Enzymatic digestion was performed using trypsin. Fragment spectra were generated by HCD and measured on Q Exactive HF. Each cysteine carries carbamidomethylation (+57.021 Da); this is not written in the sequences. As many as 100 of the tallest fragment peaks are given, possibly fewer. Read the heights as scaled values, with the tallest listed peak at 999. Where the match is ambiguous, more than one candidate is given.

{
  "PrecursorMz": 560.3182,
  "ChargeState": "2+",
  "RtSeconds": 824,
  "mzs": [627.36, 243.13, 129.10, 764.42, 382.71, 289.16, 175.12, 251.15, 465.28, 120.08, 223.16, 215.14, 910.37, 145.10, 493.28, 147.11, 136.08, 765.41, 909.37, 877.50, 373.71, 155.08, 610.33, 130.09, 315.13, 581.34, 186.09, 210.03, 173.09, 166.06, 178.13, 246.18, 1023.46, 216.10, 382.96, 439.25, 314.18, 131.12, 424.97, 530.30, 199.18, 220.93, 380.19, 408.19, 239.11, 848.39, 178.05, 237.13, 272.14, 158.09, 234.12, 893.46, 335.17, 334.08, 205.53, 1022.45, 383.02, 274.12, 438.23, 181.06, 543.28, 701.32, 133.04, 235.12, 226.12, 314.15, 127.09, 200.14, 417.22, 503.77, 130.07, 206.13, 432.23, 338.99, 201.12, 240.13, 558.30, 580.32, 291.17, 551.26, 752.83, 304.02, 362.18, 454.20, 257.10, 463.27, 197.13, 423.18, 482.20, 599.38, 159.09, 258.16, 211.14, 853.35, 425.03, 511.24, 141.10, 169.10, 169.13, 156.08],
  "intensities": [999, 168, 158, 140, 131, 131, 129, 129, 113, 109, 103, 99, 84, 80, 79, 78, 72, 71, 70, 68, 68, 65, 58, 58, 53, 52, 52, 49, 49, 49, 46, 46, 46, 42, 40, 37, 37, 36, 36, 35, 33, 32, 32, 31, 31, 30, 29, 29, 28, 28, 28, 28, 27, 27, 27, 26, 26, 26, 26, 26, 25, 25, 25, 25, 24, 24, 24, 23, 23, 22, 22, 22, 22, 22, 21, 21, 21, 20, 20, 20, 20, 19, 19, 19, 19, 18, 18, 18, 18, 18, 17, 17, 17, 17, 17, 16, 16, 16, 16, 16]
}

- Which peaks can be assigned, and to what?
  y(1) +R (175.12), y(2) +N (289.16), y(3) +Q (417.22), y(4) +L (530.30), y(5) +P (627.36), y(5)^2 (314.18), y(6) +H (764.42), y(6)^2 (382.71), y(7) +L (877.50), y(7)^2 (439.25), y(8)^2 +E (503.77), b(2) +LE (243.13), b(4) +LH (493.28), y(1)-NH3 (158.09), y(2)-NH3 (272.14), y(5)-NH3 (610.33), a(2) (215.14), a(4) (465.28), int. PL (211.14), int. LH-CO (223.16), int. HP (235.12), int. LH (251.15), int. ELH-H2O (362.18), int. ELH (380.19)

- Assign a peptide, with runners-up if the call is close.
  LELHPLQNR
Certainty: high, 99%